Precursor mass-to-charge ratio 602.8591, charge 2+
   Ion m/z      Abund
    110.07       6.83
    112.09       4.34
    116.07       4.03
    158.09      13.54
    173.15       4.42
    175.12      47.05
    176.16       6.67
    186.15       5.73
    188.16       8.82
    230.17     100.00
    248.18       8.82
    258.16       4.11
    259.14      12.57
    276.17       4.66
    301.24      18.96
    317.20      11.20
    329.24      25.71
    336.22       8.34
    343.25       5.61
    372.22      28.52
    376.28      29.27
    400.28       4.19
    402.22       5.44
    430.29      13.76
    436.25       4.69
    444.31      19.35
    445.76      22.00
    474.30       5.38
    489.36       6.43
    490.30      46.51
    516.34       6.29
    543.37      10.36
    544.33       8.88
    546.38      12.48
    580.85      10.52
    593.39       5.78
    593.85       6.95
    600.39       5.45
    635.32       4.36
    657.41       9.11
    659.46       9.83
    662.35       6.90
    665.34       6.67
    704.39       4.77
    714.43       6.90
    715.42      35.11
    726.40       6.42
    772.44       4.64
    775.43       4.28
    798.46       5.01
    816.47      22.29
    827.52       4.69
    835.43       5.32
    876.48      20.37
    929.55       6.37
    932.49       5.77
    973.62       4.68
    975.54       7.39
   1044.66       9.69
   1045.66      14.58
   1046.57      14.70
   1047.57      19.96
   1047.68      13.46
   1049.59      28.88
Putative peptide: (+229.16)-VTLGDTLTR
Conf.: 99%
Monoisotopic mass: 1203.7026 Da; Error: +0.9 ppm; Taxon: Rattus norvegicus; Observed mass: 1203.704 Da; Order not fixed by the main ion series: none
Fragment annotation: 112.09 immonium R-NH3 | 158.09 y(1)-NH3 | 175.12 y(1) | 230.17 cleaved tag | 259.14 y(2)-NH3 | 276.17 y(2) | 301.24 a(1) | 329.24 b(1) | 430.29 b(2) | 490.30 y(4) | 543.37 b(3) | 593.85 precursor-H2O 2+ | 600.39 b(4) | 662.35 y(6) | 715.42 b(5) | 775.43 y(7) | 798.46 b(6)-H2O | 816.47 b(6) | 876.48 y(8) | 929.55 b(7)

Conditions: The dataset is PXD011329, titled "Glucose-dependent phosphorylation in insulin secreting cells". Sample source (organism): Rattus norvegicus. Conditions of this sample: strain: INS-1E; material: cell lysate; medium: Krebs-Ringer bicarbonate HEPES buffer; multiplexed conditions: high glucose 16.7 mM and low glucose 2.5 mM at 5, 30 and 60 min. Protease: trypsin. The mass spectrometer used for acquisition was LTQ Orbitrap Elite.